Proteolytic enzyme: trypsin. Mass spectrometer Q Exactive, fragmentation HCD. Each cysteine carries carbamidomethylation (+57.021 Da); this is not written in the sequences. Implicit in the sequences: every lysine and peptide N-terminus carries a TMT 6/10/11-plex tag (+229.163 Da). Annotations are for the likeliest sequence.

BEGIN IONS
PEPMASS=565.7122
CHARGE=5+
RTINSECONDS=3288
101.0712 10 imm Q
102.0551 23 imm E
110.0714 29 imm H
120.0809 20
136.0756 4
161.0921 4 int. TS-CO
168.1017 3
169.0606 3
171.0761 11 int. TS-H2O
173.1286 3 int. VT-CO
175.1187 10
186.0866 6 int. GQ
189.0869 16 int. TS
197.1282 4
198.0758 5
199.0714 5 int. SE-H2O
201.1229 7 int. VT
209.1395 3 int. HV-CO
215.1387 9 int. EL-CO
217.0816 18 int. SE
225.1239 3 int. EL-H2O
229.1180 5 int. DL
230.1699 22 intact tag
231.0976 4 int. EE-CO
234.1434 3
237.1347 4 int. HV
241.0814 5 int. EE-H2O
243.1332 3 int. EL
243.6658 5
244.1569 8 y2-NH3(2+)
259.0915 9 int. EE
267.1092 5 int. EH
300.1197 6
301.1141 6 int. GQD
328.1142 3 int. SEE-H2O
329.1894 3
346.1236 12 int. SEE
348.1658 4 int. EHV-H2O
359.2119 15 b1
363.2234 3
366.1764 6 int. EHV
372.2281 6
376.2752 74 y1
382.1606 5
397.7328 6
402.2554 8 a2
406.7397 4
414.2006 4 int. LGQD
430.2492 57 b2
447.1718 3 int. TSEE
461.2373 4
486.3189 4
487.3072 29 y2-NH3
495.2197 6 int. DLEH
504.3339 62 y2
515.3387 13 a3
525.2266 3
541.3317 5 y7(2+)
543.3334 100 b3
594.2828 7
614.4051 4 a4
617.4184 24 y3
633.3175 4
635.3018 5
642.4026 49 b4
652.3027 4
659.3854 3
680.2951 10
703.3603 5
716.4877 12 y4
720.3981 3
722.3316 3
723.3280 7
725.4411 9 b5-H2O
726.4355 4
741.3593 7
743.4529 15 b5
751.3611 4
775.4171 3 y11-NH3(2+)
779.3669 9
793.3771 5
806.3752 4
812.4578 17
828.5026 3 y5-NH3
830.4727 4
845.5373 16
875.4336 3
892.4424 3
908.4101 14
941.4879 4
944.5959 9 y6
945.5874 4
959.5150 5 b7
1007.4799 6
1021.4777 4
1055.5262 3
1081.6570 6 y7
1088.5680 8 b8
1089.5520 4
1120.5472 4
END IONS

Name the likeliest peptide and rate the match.
- EAIVTSEELGQDLEHVEVLQK (confidence 0.99)

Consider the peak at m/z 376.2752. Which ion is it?
Ion: y1. m/z: 376.2752. Corresponds to the last residue (K), charge 1+.

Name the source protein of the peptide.
Spectrin alpha chain, non-erythrocytic 1 (SPTAN1, Q13813), residues 169 to 189.

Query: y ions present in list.
y1, y2, y3, y4, y6 and y7.